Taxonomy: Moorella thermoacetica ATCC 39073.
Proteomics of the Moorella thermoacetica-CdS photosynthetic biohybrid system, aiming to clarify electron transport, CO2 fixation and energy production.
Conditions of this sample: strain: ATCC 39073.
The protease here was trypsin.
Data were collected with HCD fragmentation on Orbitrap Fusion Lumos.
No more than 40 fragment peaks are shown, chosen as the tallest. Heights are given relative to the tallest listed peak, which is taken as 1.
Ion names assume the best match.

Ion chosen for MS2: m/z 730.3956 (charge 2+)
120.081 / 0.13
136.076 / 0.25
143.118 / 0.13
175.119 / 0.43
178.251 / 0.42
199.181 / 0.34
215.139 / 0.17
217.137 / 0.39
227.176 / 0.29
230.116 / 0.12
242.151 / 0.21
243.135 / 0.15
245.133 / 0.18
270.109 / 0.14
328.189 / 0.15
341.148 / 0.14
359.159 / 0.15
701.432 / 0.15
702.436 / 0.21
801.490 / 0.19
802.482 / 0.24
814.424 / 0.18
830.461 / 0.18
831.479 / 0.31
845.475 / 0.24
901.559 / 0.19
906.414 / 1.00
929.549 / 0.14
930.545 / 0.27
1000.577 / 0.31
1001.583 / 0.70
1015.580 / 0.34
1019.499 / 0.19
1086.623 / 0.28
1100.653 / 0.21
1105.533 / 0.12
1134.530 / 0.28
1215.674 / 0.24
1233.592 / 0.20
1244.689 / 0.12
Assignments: 175.119 y1, 845.475 y7, 1015.580 y9, 1086.623 y10, 245.133 b2, 217.137 a2, 242.151 int. AGI
Proposed peptide: MLEAGIDIIEISR, probability 0.90
Chemical formula: C63H110N16O21S | Calculated mass: 1458.7752 Da | Intensity explained: 20% | Bonds covered: 5 of 12 | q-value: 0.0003
Probable co-eluting peptide: ESAAVAVESGLIVGR/2 at m/z 729.40, with 359.159 b4, 701.432 y7, 929.549 y9, 1000.577 y10